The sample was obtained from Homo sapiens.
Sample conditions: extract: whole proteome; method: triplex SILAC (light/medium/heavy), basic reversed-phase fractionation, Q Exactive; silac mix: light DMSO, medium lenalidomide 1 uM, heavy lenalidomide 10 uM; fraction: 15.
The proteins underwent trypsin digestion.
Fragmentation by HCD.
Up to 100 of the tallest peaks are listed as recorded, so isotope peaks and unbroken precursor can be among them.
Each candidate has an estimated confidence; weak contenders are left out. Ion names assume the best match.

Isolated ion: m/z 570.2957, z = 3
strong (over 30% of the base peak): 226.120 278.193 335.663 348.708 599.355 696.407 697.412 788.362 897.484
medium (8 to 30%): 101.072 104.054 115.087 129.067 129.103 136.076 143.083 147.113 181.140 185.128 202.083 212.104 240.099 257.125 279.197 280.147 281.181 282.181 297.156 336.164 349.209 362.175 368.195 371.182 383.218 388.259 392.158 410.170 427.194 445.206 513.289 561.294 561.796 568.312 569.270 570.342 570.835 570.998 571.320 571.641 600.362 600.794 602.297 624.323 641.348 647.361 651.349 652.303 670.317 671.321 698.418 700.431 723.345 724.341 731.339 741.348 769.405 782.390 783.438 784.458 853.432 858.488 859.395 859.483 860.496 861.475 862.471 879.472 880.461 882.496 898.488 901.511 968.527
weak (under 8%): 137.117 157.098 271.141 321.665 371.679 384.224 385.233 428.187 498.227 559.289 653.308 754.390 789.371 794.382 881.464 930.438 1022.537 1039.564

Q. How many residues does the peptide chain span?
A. Its length is 17 residues.

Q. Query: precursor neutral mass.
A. From (m/z − 1.00728) × 3 we get 1707.865 Da.

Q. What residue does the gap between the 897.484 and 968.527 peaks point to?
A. Gap: 71.043 | Match: alanine (A) | Residue mass: 71.037

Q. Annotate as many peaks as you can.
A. y1 +K at 147.113 | y4 +LGA at 388.259 | y6 +PN at 599.355 | y7 +P at 696.407 | y7++ at 348.708 | y8 +S at 783.438 | y9 +N at 897.484 | y10 +A at 968.527 | y11 +A at 1039.564 | b2 +QQ at 257.125 | b4 +ST at 445.206 | b6 +PQ at 670.317 | b7 +A at 741.348 | y1-H2O at 129.103 | y8-H2O++ at 383.218 | y9-H2O at 879.472 | y9-NH3 at 880.461 | y11-NH3 at 1022.537 | y13-NH3++ at 624.323 | y16-NH3++ at 782.390 | b2-NH3 at 240.099 | b4-H2O at 427.194 | b6-H2O at 652.303 | b7-H2O at 723.345 | b8-H2O at 794.382 | a1 at 101.072 | int. AA-CO at 115.087 | int. GA at 129.067 | int. AA at 143.083 | int. NS at 202.083 | int. PN at 212.104 | int. PQ at 226.120 | int. QAA at 271.141 | int. PQA at 297.156 | int. PQAA at 368.195 | int. PQAANS at 569.270 | y7++ isotope at 349.209 | y6 isotope at 600.362 | b6-H2O isotope at 653.308 | b6 isotope at 671.321 | y7 isotope at 697.412 | y7 2nd isotope at 698.418 | y9-NH3 isotope at 881.464 | y9 isotope at 898.488

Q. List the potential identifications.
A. QQSTPQAANSPPNLGAK
Reliability: near certain, 99%
Alternatives: none found

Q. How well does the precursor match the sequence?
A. By calculation the m/z is 570.2919, which means an error of +6.6 ppm.